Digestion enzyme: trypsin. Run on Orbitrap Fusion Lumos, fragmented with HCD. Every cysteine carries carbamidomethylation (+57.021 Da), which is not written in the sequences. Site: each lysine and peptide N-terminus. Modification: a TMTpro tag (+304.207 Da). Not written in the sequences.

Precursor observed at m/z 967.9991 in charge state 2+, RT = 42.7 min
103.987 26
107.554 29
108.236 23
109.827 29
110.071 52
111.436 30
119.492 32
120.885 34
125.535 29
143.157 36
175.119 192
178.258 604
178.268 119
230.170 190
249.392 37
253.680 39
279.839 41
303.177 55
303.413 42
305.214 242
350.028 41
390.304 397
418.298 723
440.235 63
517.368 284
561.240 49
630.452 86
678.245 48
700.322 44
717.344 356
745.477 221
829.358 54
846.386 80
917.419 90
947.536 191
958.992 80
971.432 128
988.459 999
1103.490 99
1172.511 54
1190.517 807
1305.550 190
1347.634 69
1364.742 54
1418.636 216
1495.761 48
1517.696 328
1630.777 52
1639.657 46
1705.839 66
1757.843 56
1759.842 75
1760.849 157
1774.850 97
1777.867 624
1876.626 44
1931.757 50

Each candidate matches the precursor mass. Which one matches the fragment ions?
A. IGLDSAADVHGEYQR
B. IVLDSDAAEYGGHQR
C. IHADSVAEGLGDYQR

Candidate B: IVLDSDAAEYGGHQR. The b and y ion matches total 5 for A, 18 for B and 5 for C.

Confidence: 99%
Annotation: [(988.459, "y9"), (1190.517, "y11"), (418.298, "b1"), (390.304, "a1"), (717.344, "y6"), (1517.696, "y14"), (517.368, "b2"), (305.214, "tag ion"), (745.477, "b4"), (1418.636, "y13"), (175.119, "y1"), (947.536, "b6"), (1305.550, "y12"), (971.432, "y9-NH3"), (1103.490, "y10"), (917.419, "y8"), (630.452, "b3"), (846.386, "y7"), (958.992, "precursor-H2O(2+)"), (440.235, "y3"), (303.177, "y2"), (1172.511, "y11-H2O"), (829.358, "y7-NH3"), (110.071, "Imm-H"), (1495.761, "b12"), (700.322, "y6-NH3")]